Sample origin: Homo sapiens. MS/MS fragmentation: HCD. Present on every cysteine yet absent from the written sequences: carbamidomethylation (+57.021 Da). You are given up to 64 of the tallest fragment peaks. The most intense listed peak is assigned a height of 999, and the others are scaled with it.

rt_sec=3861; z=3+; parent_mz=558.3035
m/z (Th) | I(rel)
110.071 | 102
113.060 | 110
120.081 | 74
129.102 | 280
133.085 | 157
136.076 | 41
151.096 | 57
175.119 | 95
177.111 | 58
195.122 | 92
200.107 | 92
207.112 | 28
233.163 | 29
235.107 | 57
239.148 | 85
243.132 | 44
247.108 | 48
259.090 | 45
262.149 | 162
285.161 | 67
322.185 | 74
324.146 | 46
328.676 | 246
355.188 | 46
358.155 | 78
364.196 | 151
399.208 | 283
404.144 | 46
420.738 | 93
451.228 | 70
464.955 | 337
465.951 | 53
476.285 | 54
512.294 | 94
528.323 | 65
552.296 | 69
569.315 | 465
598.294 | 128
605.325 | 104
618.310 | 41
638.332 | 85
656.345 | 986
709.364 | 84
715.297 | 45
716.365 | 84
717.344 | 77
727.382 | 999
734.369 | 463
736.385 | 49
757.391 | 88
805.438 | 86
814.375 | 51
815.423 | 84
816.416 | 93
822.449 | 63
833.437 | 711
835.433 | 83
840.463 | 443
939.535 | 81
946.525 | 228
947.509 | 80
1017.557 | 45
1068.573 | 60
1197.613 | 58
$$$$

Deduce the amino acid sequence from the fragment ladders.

The precursor, m/z 558.3035 with charge state 3+, has neutral mass 1671.889 Da.

y series, read from the C-terminus, starting from water plus a proton (19.018):
y1 175.119: +156.101 = R
y2 262.149: +87.030 = S
y3 399.208: +137.059 = H
y4 512.294: +113.086 = L/I
y5 569.315: +57.021 = G
y6 656.345: +87.030 = S
y7 727.382: +71.037 = A
y8 840.463: +113.081 = L/I
y9 939.535: +99.072 = V
y10 1068.573: +129.038 = E
y11 1197.613: +129.040 = E
Delta (MH+ - last y): 475.28 = a stretch of undetermined residues

b ions, from the N-terminus, starting at a proton (1.007):
b ion 476.285: +475.278 = a stretch of undetermined residues
b ion 605.325: +129.040 = E
b ion 734.369: +129.044 = E
b ion 833.437: +99.068 = V
b ion 946.525: +113.088 = L/I
b ion 1017.557: +71.032 = A

Together the steps give [gap 475.278]EEVLASGLHSR, with each open stretch written as its mass. Read L as L or I.

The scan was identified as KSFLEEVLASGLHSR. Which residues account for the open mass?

475.278: KSFL, 475.279 by calculation
Peptide mass: 1671.894 Da (calculated).

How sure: 0.99
Identified fragments: y1+ +R = 175.119, y2+ +S = 262.149, y3+ +H = 399.208, y3++ = 200.107, y4+ +L = 512.294, y5+ +G = 569.315, y5++ = 285.161, y6+ +S = 656.345, y6++ = 328.676, y7+ +A = 727.382, y7++ = 364.196, y8+ +L = 840.463, y8++ = 420.738, y9+ +V = 939.535, y10+ +E = 1068.573, y11+ +E = 1197.613, b4+ = 476.285, b5+ +E = 605.325, b6+ +E = 734.369, b7+ +V = 833.437, b8+ +L = 946.525, b9+ +A = 1017.557, y6-H2O+ = 638.332, y7-H2O+ = 709.364, y7-H2O++ = 355.188, y8-H2O+ = 822.449, b6-H2O+ = 716.365, b6-NH3+ = 717.344, b7-H2O+ = 815.423, b7-NH3+ = 816.416, a7+ = 805.438, parent-H2O+++ = 552.296, int SF-CO = 207.112, int SF = 235.107, int LE = 243.132, int EE = 259.090, immonium H = 110.071, immonium F = 120.081